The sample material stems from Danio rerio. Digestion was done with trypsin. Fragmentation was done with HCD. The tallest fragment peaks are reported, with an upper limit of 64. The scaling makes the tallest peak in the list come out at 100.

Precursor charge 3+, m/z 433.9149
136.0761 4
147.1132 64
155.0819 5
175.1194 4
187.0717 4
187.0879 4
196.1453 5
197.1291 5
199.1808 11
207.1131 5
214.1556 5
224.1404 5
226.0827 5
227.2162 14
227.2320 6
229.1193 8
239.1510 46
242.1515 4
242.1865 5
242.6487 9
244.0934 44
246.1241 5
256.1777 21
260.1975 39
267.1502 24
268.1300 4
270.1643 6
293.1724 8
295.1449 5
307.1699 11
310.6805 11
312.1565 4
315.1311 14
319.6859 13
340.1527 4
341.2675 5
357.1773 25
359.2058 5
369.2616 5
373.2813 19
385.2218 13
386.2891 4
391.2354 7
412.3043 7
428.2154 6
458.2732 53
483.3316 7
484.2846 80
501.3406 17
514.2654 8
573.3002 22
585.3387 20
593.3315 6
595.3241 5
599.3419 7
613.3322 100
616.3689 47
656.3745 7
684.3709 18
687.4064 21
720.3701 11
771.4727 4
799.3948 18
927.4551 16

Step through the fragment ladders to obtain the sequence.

Given a precursor m/z of 433.9149 and a charge of 3+, the neutral mass equals 1298.723 Da.

y series (read from the C-terminus; start 19.018, water plus a proton):
y1 147.1132: +128.0954 = K
y2 260.1975: +113.0843 = L/I
y3 373.2813: +113.0838 = L/I
y4 501.3406: +128.0593 = Q
y5 616.3689: +115.0283 = D
y6 687.4064: +71.0375 = A
What remains between the final y ion and the whole peptide (MH+)? 612.32 = residues not identified by this step

b series, reading in from the N-terminus, initial value a proton (1.007):
b2 256.1777: +255.1704 = tentatively R + V, order unknown
b3 369.2616: +113.0839 = L/I
b4 484.2846: +115.0230 = D
b5 613.3322: +129.0476 = E
b6 684.3709: +71.0387 = A
b7 799.3948: +115.0239 = D
b8 927.4551: +128.0603 = Q
Difference between MH+ less water and the last b ion: 354.26 = residues not identified by this step

What the steps support is {255.1704}LDEADQLLK; they leave the rest open. L stands for leucine or isoleucine, which have the same mass.

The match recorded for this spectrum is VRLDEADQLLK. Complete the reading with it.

VR weighs 255.170, for the gap of 255.1704.
Peptide mass: 1298.719 Da (calculated).

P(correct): 0.99
Peak labels: 147.1132 is y1 | 187.0717 is int(AD) | 214.1556 is int(QL-CO) | 229.1193 is int(LD) | 239.1510 is b2-NH3 | 242.1515 is int(QL) | 242.1865 is y2-H2O | 242.6487 is b4^2 | 244.0934 is int(DQ) | 256.1777 is b2 | 260.1975 is y2 | 307.1699 is b5^2 | 315.1311 is int(ADQ) | 341.2675 is a3 | 357.1773 is int(DQL) | 369.2616 is b3 | 373.2813 is y3 | 385.2218 is int(RLD) | 428.2154 is int(ADQL) | 483.3316 is y4-H2O | 484.2846 is b4 | 501.3406 is y4 | 514.2654 is y9-NH3^2 | 585.3387 is a5 | 595.3241 is b5-H2O | 599.3419 is y5-NH3 | 613.3322 is b5 | 616.3689 is y5 | 656.3745 is a6 | 684.3709 is b6 | 687.4064 is y6 | 799.3948 is b7 | 927.4551 is b8